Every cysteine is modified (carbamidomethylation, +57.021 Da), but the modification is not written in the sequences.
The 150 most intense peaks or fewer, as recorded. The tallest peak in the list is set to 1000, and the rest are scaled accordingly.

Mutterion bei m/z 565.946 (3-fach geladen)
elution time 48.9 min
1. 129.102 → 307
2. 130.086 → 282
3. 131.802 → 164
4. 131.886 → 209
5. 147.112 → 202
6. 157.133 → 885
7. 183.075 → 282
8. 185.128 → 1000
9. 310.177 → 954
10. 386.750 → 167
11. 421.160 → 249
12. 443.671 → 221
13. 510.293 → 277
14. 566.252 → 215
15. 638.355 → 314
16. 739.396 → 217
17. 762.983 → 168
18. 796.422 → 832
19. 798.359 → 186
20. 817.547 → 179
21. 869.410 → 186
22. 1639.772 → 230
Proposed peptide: LAAQGEENSGTQSIYK
Confidence: 90%
Mods: none
Chemical formula: C71H114N20O28
Explained intensity: 68%
Bonds covered: 7 of 15
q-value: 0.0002
Protein's organism: Bacillus subtilis
Order taken from the database: L1-A2, A3-S9, S13-I14
Annotation: {"129.102": "y1-H2O", "130.086": "y1-NH3", "147.112": "y1", "157.133": "a2", "185.128": "b2", "310.177": "y2", "510.293": "y4", "638.355": "y5", "739.396": "y6", "796.422": "y7"}

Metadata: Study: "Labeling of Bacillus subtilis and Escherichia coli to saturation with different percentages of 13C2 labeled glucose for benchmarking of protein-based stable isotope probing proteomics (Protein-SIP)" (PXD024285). The study's record names Escherichia coli and Bacillus subtilis subsp. subtilis 6051-HGW. Experimental condition: strain: ATCC 6051; material: cells; medium: Bacillus minimal medium with glucose; treatment: glucose-2-13C labeling; dose: 0% 13C2 glucose (natural abundance). The protein sample was treated with trypsin for digestion. Acquisition details: instrument Q Exactive Plus, fragmentation HCD.